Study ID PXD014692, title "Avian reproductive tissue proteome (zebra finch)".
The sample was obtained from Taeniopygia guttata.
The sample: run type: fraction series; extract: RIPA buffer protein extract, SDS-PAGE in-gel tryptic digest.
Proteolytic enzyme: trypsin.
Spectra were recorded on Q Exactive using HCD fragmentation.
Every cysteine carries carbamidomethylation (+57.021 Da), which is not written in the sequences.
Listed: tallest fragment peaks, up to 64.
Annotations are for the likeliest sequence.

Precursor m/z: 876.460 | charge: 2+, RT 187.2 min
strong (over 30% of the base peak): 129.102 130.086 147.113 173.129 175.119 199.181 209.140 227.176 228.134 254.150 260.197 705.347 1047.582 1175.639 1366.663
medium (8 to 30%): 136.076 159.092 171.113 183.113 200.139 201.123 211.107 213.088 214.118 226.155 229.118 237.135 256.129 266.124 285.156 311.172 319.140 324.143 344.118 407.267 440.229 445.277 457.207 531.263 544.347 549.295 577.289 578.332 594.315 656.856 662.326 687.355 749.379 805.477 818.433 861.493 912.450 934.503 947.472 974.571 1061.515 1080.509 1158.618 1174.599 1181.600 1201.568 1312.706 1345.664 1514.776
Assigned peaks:
mz,ion
147.113,y1 +K
260.197,y2 +I
407.267,y3 +F
578.332,y5 +GN
934.503,y8 +ENI
1047.582,y9 +L
1175.639,y10 +Q
1312.706,y11 +H
656.856,y11²⁺
254.150,b2 +(+26.02)-LN
440.229,b3 +W
577.289,b4 +H
705.347,b5 +Q
818.433,b6 +L
947.472,b7 +E
1061.515,b8 +N
531.263,b8²⁺
1174.599,b9 +I
1345.664,b11 +GN
129.102,y1-H2O
130.086,y1-NH3
1158.618,y10-NH3
226.155,a2
549.295,a4
171.113,int(IG)
200.139,int(NI-CO)
228.134,int(NI)
266.124,int(HQ)
285.156,int(NIG)
319.140,int(GNF)
324.143,int(WH)
159.092,imm(W)
Peptide: (+26.02)-LNWHQLENIGNFIK (80%) / other (20%)
Observed mass: 1750.905 Da